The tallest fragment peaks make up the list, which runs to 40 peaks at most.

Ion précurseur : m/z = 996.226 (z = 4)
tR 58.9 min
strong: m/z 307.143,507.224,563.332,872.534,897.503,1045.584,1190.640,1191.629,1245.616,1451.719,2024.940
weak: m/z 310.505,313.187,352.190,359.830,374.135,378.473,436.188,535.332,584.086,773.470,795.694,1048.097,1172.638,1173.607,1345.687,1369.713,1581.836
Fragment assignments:
307.143  y2
436.188  y3
507.224  y4
1245.616  y11
313.187  b3
563.332  b5
773.470  b7
872.534  b8
1190.640  b11
1172.638  b11-H2O
1173.607  b11-NH3
Suggested sequence: AIQLHPLVC(+57.02)SAFNADFDGDQMAVHVPLSQEAIAEC(+57.02)K
Reliability: good, 90%
Modified residues: carbamidomethylation on C9 and carbamidomethylation on C35
Elemental formula: C173H269N47O55S3
Cleavages seen: 9 of 35
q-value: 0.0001
From protein: Bifunctional DNA-directed RNA polymerase subunit beta-beta' (rpoBC, O25806)
Protein positions: 1835-1870
Species: Helicobacter pylori
Neutral mass: 3980.875 Da

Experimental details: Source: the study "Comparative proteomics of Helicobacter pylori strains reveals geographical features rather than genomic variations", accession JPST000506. Conditions of this sample: organism: Helicobacter pylori. Proteolysis was carried out with trypsin.